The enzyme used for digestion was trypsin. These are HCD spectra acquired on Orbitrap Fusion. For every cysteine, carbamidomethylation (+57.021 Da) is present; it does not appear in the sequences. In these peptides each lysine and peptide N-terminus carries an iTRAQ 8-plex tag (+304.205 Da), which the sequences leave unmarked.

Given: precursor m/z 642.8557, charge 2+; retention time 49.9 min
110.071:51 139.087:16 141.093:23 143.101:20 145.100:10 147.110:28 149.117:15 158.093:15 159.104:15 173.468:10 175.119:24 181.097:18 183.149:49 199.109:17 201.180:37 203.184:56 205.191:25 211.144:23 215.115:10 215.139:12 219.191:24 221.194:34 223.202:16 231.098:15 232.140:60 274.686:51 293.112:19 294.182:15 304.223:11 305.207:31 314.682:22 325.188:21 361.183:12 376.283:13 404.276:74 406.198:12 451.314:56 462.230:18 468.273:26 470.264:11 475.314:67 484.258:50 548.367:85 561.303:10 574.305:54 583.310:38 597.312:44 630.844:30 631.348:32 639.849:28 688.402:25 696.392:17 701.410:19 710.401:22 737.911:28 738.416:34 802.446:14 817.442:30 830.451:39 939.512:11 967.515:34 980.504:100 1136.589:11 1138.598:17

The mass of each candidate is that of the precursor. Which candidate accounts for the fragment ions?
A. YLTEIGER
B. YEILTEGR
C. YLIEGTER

Answer B: YEILTEGR. Matched b and y ions: 4 for A, 9 for B and 4 for C.

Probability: 0.99
Annotated peaks: y(2) = 232.140 | b(2) = 597.312 | y(7) = 817.442 | b(1) = 468.273 | y(6) = 688.402 | y(1) = 175.119 | b(3) = 710.401 | y(4) = 462.230 | y(1)-NH3 = 158.093 | y(3) = 361.183 | y(2)-NH3 = 215.115